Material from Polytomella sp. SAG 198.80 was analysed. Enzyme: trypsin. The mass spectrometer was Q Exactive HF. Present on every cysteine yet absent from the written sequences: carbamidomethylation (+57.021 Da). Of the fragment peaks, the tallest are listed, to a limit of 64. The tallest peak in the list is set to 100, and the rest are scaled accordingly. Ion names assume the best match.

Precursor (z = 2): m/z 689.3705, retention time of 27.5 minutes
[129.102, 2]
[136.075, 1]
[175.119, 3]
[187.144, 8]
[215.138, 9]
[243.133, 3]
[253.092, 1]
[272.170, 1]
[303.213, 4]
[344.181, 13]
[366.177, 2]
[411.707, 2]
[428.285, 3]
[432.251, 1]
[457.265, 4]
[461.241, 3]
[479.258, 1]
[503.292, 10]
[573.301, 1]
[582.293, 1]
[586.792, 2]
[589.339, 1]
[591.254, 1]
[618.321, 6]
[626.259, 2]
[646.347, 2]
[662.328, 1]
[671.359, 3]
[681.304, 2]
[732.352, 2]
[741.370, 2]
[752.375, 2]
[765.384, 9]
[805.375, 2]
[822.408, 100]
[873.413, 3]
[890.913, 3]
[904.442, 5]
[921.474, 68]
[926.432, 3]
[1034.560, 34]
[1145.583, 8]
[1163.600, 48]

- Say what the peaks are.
  175.12  y1
187.14  a2
215.14  b2
243.13  int LE
303.21  y2
344.18  b3
411.71  y7++
432.25  y3
457.27  b4
461.24  y8++
503.29  y4
573.30  y10-H2O++
618.32  y5
765.38  y6
805.38  y7-NH3
822.41  y7
904.44  y8-NH3
921.47  y8
1034.56  y9
1145.58  y10-H2O
1163.60  y10

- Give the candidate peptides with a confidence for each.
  {"TLELVGFDAEKR": 0.99}

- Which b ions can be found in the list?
  b2, b3 and b4.

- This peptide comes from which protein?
  ABC transporter domain-containing protein (PPAR00522_LOCUS4191, A0A7S0US55, Polytomella parva), residues 227 to 238; it is shared, with other genes numbering 1.